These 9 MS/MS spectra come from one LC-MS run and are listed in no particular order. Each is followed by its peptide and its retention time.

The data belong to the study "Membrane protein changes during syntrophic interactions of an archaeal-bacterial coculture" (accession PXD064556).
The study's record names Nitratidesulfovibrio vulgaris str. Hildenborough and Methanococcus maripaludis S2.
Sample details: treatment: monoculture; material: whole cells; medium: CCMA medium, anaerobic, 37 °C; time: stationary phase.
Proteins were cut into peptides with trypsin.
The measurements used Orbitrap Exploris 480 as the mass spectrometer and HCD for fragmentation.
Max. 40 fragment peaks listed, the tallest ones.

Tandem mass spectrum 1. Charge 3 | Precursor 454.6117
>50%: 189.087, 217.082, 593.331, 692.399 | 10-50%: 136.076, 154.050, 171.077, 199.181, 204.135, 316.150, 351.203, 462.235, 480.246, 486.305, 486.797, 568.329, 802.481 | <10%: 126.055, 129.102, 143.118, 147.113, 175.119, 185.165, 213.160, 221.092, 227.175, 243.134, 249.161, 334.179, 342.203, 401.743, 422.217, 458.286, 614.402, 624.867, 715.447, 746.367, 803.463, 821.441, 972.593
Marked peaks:
* 175.119 = y1 +R
* 486.305 = y4 +PTI
* 614.402 = y5 +K
* 715.447 = y6 +T
* 802.481 = y7 +S
* 401.743 = y7^2+
* 458.286 = y8^2+ +I
* 972.593 = y9 +G
* 486.797 = y9^2+
* 568.329 = y10^2+ +Y
* 624.867 = y11^2+ +I
* 227.175 = b2 +II
* 199.181 = a2
* 334.179 = internal IYG
* 136.076 = immonium Y
First choice: IIYGISTKPTIR
Match confidence: 99%
Probably co-isolated: SEVIEFGK, charge 2, m/z 454.74; its peaks: y1 147.113, y2 204.135, b2 217.082, b3 316.150, y3 351.203, y4 480.246, y5 593.331, y6 692.399, y7 821.441
Recorded at 21.4 min

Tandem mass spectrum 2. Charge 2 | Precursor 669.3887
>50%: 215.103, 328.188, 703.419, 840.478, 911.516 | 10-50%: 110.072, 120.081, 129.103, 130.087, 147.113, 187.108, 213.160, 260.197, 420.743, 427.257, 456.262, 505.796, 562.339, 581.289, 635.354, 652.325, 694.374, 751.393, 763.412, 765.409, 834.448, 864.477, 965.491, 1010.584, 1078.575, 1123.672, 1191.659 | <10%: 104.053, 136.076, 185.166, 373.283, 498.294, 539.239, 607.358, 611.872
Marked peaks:
* 147.113 = y1 +K
* 260.197 = y2 +L
* 373.283 = y3 +L
* 703.419 = y7
* 840.478 = y8 +H
* 420.743 = y8^2+
* 911.516 = y9 +A
* 456.262 = y9^2+
* 1010.584 = y10 +V
* 505.796 = y10^2+
* 1123.672 = y11 +L
* 562.339 = y11^2+
* 611.872 = y12^2+ +V
* 215.103 = b2 +DV
* 328.188 = b3 +L
* 427.257 = b4 +V
* 498.294 = b5 +A
* 635.354 = b6 +H
* 763.412 = b8 +GA
* 834.448 = b9 +A
* 965.491 = b10 +M
* 1078.575 = b11 +L
* 1191.659 = b12 +L
* 129.103 = y1-18
* 130.087 = y1-17
* 187.108 = a2
* 607.358 = a6
* 185.166 = internal VL-28
* 213.160 = internal VL
* 104.053 = immonium M
* 110.072 = immonium H
First choice: DVLVAHGAAMLLK
Match confidence: 99%
Recorded at 29.7 min

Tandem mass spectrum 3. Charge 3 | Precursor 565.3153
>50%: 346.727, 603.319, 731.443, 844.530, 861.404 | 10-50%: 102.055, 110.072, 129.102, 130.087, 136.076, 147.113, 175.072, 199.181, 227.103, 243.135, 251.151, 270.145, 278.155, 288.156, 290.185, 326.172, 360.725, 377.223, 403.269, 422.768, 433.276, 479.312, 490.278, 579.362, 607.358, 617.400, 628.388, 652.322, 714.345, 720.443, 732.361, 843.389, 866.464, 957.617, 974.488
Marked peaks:
* 147.113 = y1 +K
* 278.155 = y2 +M
* 377.223 = y3 +V
* 603.319 = y5 +PE
* 732.361 = y6 +E
* 861.404 = y7 +E
* 974.488 = y8 +L
* 251.151 = b2 +HL
* 607.358 = b5 +KEV
* 720.443 = b6 +L
* 360.725 = b6^2+
* 129.102 = y1-18
* 130.087 = y1-17
* 714.345 = y6-18
* 843.389 = y7-18
* 490.278 = b4-18
* 579.362 = a5
* 326.172 = internal PEV
* 102.055 = immonium E
* 110.072 = immonium H
First choice: HLKEVLLEEPEVMK
Match confidence: 99%
Recorded at 24.0 min

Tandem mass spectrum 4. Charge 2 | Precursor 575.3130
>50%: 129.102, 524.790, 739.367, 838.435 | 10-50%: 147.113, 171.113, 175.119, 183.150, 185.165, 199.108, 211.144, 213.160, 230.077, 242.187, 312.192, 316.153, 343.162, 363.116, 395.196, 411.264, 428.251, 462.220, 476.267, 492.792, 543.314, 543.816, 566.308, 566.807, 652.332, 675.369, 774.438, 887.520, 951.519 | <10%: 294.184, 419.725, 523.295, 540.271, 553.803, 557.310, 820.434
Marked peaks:
* 147.113 = y1 +K
* 395.196 = y3 +TM[Oxidation]
* 523.295 = y4 +K
* 652.332 = y5 +E
* 739.367 = y6 +S
* 838.435 = y7 +V
* 419.725 = y7^2+
* 951.519 = y8 +I
* 476.267 = y8^2+
* 524.790 = y9^2+ +P
* 199.108 = b2 +TP
* 312.192 = b3 +I
* 411.264 = b4 +V
* 129.102 = y1-18
* 675.369 = y6-64
* 774.438 = y7-64
* 887.520 = y8-64
* 492.792 = y9-64^2+
* 294.184 = b3-18
* 171.113 = a2
* 543.314 = precursor-64^2+
* 566.308 = precursor-18^2+
* 183.150 = internal PI-28
* 185.165 = internal IV-28
* 211.144 = internal PI
* 213.160 = internal IV
* 316.153 = internal VSE
* 543.816 = precursor-64^2+ isotope
First choice: TPIVSEKTM[Oxidation]K
Match confidence: 99%
Recorded at 8.1 min

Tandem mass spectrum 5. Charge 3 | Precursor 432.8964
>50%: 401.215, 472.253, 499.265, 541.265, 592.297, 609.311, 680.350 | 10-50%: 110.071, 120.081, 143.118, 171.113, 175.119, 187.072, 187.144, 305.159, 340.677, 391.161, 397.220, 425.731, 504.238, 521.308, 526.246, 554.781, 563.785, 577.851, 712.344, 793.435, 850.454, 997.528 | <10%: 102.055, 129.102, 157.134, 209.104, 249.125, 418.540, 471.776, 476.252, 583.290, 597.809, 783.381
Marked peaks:
* 175.119 = y1 +R
* 401.215 = y3 +PE
* 472.253 = y4 +A
* 609.311 = y5 +H
* 305.159 = y5^2+
* 680.350 = y6 +A
* 340.677 = y6^2+
* 793.435 = y7 +L
* 397.220 = y7^2+
* 850.454 = y8 +G
* 425.731 = y8^2+
* 997.528 = y9 +F
* 499.265 = y9^2+
* 563.785 = y10^2+ +E
* 592.297 = y11^2+ +G
* 171.113 = b2 +LG
* 554.781 = y10-18^2+
* 583.290 = y11-18^2+
* 143.118 = a2
* 187.072 = internal GE
* 209.104 = internal AH
* 391.161 = internal GEFG
* 102.055 = immonium E
* 110.071 = immonium H
* 120.081 = immonium F
First choice: LGEFGLAHAPER
Match confidence: 99%
Recorded at 21.0 min

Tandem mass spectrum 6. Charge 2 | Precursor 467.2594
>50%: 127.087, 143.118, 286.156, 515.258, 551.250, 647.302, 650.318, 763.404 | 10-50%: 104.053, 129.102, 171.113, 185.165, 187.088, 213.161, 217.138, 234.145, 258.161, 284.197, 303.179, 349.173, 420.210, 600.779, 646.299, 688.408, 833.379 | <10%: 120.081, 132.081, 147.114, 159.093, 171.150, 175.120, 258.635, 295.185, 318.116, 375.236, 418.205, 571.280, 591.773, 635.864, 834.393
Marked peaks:
* 147.114 = y1 +K
* 234.145 = y2 +S
* 349.173 = y3 +D
* 420.210 = y4 +A
* 551.250 = y5 +M
* 650.318 = y6 +V
* 763.404 = y7 +L
* 171.113 = b2 +GI
* 284.197 = b3 +L
* 129.102 = y1-18
* 143.118 = a2
* 185.165 = internal LV-28
* 213.161 = internal LV
* 104.053 = immonium M
First choice: GILVMADSK
Match confidence: 99%
Recorded at 22.3 min

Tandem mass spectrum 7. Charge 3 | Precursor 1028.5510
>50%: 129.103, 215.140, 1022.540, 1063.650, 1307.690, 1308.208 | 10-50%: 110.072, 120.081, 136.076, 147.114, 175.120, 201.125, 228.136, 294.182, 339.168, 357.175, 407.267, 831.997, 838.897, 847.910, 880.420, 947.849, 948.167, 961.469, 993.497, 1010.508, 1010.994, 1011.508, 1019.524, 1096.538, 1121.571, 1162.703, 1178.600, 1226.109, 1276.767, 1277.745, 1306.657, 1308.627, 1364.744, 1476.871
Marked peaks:
* 147.114 = y1 +K
* 294.182 = y2 +F
* 407.267 = y3 +L
* 1063.650 = y9
* 1162.703 = y10 +V
* 1276.767 = y11 +N
* 1476.871 = y13 +SI
* 1307.690 = y24^2+
* 357.175 = b3 +EIN
* 880.420 = b8
* 993.497 = b9 +I
* 1121.571 = b10 +Q
* 1178.600 = b11 +G
* 847.910 = b16^2+
* 961.469 = b18^2+ +IN
* 1010.994 = b19^2+ +V
* 1226.109 = b23^2+
* 129.103 = y1-18
* 339.168 = b3-18
* 838.897 = b16-18^2+
* 1096.538 = b21-17^2+
* 215.140 = a2
* 1022.540 = precursor-18^3+
* 201.125 = internal SI
* 228.136 = internal IN
* 110.072 = immonium H
* 120.081 = immonium F
First choice: EINLGTDHIQGEDGKSINVSTIEIILFK
Match confidence: 99%
Recorded at 43.1 min

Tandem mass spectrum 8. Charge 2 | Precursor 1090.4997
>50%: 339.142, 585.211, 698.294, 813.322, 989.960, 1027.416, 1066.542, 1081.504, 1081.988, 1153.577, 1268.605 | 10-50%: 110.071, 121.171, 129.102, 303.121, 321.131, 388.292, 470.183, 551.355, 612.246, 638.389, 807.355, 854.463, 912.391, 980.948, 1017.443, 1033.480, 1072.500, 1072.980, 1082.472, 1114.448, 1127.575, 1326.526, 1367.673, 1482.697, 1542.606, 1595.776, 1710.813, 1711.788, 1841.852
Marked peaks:
* 388.292 = y3 +KLK
* 551.355 = y4 +Y
* 638.389 = y5 +S
* 854.463 = y7 +TD
* 1066.542 = y9 +PD
* 1153.577 = y10 +S
* 1268.605 = y11 +D
* 1367.673 = y12 +V
* 1482.697 = y13 +D
* 1595.776 = y14 +L
* 1710.813 = y15 +D
* 1841.852 = y16 +M
* 989.960 = y17^2+ +H
* 1033.480 = y18^2+ +S
* 339.142 = b3 +NSH
* 470.183 = b4 +M
* 585.211 = b5 +D
* 698.294 = b6 +L
* 813.322 = b7 +D
* 912.391 = b8 +V
* 1027.416 = b9 +D
* 1114.448 = b10 +S
* 1326.526 = b12 +PD
* 1542.606 = b14 +TD
* 1017.443 = b18^2+
* 129.102 = y1-18
* 980.948 = y17-18^2+
* 321.131 = b3-18
* 1081.988 = precursor-17^2+
* 110.071 = immonium H
First choice: NSHMDLDVDSPDTDSYKLK
Match confidence: 99%
Recorded at 21.7 min

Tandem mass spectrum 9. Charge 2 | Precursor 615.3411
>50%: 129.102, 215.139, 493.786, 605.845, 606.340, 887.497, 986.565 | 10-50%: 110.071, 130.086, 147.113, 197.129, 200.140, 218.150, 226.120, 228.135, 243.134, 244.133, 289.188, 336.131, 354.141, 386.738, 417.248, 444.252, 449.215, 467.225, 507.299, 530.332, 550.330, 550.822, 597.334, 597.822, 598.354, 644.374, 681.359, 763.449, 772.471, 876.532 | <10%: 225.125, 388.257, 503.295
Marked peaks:
* 147.113 = y1 +K
* 503.295 = y4 +NNK
* 763.449 = y6 +FL
* 876.532 = y7 +L
* 507.299 = y8^2+ +H
* 354.141 = b3 +ESH
* 467.225 = b4 +L
* 129.102 = y1-18
* 130.086 = y1-17
* 336.131 = b3-18
* 449.215 = b4-18
* 110.071 = immonium H
First choice: ESHLFLNNKK
Match confidence: 99%
Probably co-isolated: EIVDKNIQAAK, charge 2, m/z 614.85; its peaks: y2 218.150, b2 243.134, y3 289.188, y4 417.248, y5 530.332, y6 644.374, y7 772.471, y8 887.497, y9 986.565
Recorded at 10.8 min